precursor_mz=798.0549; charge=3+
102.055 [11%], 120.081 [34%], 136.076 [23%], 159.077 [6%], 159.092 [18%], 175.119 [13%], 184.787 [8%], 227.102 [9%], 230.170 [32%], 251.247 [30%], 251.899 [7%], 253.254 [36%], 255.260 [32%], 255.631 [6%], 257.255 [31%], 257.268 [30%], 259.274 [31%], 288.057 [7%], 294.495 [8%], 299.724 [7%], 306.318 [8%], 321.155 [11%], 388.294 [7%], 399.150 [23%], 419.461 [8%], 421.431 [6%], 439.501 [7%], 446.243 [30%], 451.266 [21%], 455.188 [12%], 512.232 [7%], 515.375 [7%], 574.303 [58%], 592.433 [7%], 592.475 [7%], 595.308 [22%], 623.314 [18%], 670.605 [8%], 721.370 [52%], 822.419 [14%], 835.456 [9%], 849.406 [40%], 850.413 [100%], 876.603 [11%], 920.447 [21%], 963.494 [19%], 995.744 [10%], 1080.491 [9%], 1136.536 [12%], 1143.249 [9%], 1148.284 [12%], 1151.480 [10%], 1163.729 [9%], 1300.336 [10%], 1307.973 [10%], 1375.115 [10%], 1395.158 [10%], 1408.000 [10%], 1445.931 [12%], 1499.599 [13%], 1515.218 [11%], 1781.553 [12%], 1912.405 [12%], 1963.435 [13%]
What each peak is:
imm E: 102.055
imm F: 120.081
imm Y: 136.076
y1: 175.119
tag ion: 230.170
y2-NH3: 321.155
int(PEGD): 399.150
b2: 446.243
y3: 451.266
int(PEGDI): 512.232
b3: 574.303
y5: 623.314
b4: 721.370
a5: 822.419
y7: 849.406
b5: 850.413
y8: 920.447
b6: 963.494
Proposed peptide: [TMT6plex]-TDQFEITGSTYAPEGDIYR
Confidence: near certain, 99%
Close rivals: none
Mods: a TMT 6/10/11-plex tag on the N-terminus
Monoisotopic mass: 2391.1433 Da
Precursor mass error: -0.2 ppm
Share of listed intensity explained: 48%
Bond coverage: 10 of 18
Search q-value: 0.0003
Protein's organism: Mytilus galloprovincialis
Order not fixed by the main ion series: T1-D2, T7-Y11, P13-E14, G15-D16, I17-Y18

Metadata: Sample source (organism): Mytilus galloprovincialis. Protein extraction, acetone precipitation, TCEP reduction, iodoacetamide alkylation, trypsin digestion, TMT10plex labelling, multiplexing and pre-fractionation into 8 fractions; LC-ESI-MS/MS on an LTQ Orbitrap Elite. The sample: material: oocytes; multiplexed conditions: seawater control, DMSO 1.5 M, ethylene glycol 1.5 M, each cryoprotectant with flash freezing or monitored slow freezing; fraction: 3. Enzyme: trypsin. MS used: LTQ Orbitrap Elite.